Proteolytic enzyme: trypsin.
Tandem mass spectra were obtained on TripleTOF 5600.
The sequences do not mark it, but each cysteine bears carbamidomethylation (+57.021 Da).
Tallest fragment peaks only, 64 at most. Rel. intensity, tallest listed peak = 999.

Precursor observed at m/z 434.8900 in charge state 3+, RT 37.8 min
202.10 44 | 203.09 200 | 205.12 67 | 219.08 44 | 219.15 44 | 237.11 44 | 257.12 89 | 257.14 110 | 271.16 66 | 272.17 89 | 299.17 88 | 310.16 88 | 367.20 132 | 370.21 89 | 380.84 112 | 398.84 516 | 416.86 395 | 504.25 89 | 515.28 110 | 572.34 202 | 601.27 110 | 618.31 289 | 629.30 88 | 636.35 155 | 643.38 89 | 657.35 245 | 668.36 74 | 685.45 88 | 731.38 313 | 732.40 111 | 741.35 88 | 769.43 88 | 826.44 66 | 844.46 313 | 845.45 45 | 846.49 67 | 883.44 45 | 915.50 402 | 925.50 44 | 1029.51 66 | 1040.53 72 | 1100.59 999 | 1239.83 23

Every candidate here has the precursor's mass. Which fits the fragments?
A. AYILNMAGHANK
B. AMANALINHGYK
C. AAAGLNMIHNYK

B; AMANALINHGYK. The matched b and y ions number 0 for A, 9 for B and 1 for C.

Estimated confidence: 0.99
Peak identities:
m/z 367.20: y3
m/z 504.25: y4
m/z 618.31: y5
m/z 731.38: y6
m/z 844.46: y7
m/z 915.50: y8
m/z 515.28: y9++
m/z 1100.59: y10
m/z 203.09: b2
m/z 601.27: y5-NH3
m/z 370.21: internal ANAL